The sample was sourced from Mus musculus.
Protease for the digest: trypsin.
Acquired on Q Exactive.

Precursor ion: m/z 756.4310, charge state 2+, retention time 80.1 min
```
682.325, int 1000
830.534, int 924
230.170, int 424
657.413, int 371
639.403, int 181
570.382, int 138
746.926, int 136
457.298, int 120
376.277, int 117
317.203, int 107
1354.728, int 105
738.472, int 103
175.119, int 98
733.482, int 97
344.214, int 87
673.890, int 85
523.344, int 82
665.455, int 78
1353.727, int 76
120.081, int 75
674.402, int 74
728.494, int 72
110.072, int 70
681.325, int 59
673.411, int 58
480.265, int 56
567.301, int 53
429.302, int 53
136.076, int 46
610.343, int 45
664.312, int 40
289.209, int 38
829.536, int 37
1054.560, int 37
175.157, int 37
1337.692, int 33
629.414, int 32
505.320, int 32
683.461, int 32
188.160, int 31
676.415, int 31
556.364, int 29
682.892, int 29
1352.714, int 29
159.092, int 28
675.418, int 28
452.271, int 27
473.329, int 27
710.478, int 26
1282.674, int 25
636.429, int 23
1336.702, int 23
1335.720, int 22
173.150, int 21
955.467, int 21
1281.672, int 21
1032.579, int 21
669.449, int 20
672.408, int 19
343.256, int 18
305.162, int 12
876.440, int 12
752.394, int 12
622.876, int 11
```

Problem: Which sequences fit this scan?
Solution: [TMT6plex]-SYSDPPLK[TMT6plex]F
Confidence: very strong, 99%

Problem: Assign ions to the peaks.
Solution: 120.081 is immonium F | 136.076 is immonium Y | 230.170 is whole tag | 289.209 is a1 | 317.203 is b1 | 452.271 is a2 | 480.265 is b2 | 523.344 is y2 | 567.301 is b3 | 636.429 is y3 | 664.312 is b4-H2O | 665.455 is PPLK[TMT6plex] internal | 673.890 is b8++ | 682.325 is b4 | 733.482 is y4 | 830.534 is y5